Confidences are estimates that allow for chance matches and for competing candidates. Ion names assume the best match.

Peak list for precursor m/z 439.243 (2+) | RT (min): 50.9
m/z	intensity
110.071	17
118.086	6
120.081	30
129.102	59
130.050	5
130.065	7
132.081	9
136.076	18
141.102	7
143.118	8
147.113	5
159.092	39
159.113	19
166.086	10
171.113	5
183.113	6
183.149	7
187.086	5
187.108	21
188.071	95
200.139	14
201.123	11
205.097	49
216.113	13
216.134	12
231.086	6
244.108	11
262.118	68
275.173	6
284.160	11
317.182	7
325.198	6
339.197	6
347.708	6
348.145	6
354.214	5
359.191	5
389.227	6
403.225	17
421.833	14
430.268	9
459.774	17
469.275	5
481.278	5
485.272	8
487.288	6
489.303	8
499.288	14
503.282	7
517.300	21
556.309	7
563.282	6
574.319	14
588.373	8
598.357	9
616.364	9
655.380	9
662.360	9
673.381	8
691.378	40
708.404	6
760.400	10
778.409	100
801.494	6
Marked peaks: 143.12 = IG-CO internal; 159.09 = imm W; 159.11 = a2; 171.11 = IG internal; 183.11 = SI-H2O internal; 187.09 = y1-H2O; 187.11 = b2; 201.12 = SI internal; 205.10 = y1; 216.13 = SK internal; 244.11 = y2-H2O; 262.12 = y2; 317.18 = SKT internal; 359.19 = TSIG internal; 430.27 = KTSI internal; 485.27 = b5-H2O; 503.28 = b5; 563.28 = y5; 588.37 = a6; 598.36 = b6-H2O; 616.36 = b6; 655.38 = b7-H2O; 673.38 = b7; 691.38 = y6; 760.40 = y7-H2O; 778.41 = y7
Peptide call: VSKTSIGW
Confidence in the match: 0.99
Mods: none
Molecular formula: C40H64N10O12
Cleavages seen: 6 of 7
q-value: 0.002
Protein match: Dual E2 ubiquitin-conjugating enzyme/E3 ubiquitin-protein ligase BIRC6 (BIRC6, Q9NR09)
Protein's organism: Homo sapiens
Stretches of unproven order: T4-S5

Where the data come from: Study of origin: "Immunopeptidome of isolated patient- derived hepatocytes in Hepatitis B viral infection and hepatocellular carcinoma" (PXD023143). The biological source of the sample is Homo sapiens. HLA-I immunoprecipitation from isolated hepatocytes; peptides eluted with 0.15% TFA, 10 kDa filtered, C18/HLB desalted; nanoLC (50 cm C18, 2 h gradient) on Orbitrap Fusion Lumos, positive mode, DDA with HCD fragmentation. The sample: extract: HLA-I bound peptides (immunoprecipitation). Measurement was carried out with no protease digestion. Instrument: Orbitrap Fusion Lumos (fragmentation by HCD).